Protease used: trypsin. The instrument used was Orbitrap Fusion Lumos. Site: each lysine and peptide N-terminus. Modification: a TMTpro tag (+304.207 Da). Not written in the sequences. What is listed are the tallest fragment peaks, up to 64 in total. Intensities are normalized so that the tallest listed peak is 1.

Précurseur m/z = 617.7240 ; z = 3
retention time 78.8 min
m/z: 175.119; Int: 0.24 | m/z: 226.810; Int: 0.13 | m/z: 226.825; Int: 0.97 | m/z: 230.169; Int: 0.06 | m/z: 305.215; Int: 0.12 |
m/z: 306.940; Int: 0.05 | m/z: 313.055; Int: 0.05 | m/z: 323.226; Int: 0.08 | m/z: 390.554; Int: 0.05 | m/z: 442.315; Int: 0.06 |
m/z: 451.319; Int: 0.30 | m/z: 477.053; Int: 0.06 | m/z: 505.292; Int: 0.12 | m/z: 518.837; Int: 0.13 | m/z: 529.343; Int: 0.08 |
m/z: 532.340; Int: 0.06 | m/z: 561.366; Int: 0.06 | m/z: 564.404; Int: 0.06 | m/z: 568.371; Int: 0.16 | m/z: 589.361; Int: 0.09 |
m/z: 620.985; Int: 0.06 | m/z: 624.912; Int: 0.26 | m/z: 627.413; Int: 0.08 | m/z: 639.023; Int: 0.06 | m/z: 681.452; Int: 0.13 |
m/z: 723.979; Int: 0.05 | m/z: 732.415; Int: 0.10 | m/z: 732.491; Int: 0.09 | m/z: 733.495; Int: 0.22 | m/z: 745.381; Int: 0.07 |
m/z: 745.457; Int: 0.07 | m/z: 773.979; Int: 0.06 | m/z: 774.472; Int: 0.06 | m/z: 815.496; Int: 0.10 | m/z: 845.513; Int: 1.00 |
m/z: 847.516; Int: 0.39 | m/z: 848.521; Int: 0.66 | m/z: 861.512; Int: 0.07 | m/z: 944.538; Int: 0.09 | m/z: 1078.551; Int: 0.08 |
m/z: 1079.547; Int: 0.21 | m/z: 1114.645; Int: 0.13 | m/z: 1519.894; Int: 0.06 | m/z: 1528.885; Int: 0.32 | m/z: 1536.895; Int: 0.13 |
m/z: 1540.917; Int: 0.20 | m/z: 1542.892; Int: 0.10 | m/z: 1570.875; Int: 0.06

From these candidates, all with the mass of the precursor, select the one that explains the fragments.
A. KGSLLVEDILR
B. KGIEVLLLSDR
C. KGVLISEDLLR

B (KGIEVLLLSDR). The counts of b and y ions that match are 2 for A, 8 for B and 2 for C.

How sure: very strong
Ion assignments:
ion	m/z
y1	175.119
y7	815.496
y8	944.538
y10	1114.645
b4++	518.837
b5++	568.371
b6++	624.912
b7++	681.452
intact tag	305.215